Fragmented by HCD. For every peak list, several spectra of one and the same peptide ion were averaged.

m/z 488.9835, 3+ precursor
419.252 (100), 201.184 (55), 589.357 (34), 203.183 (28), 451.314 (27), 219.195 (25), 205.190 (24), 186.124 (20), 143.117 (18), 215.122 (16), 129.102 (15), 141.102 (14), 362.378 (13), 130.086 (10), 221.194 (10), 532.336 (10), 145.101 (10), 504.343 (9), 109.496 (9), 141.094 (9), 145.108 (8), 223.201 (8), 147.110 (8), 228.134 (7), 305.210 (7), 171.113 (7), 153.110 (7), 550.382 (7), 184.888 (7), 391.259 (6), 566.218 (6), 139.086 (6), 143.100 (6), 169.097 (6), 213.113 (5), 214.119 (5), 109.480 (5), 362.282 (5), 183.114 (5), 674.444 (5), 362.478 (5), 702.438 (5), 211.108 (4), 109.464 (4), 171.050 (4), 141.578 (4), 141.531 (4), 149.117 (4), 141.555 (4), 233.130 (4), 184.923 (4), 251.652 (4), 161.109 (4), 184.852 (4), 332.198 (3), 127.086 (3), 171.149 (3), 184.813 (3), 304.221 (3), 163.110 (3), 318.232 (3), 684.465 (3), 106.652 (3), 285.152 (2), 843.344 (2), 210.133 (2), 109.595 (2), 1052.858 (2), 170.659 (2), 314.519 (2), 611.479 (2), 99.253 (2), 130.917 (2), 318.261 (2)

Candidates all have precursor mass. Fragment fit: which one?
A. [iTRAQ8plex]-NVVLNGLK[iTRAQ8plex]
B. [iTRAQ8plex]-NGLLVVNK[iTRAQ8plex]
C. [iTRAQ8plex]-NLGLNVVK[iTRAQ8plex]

C. Series b and y, matched ions: 2 for A, 4 for B and 6 for C.

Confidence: almost certain, 99%
Matched peaks: 285.152 [int. GLN]; 305.210 [tag ion]; 391.259 [a1]; 419.252 [b1]; 451.314 [y1]; 504.343 [a2]; 532.336 [b2]; 550.382 [y2]; 589.357 [b3]; 674.444 [a4]; 702.438 [b4]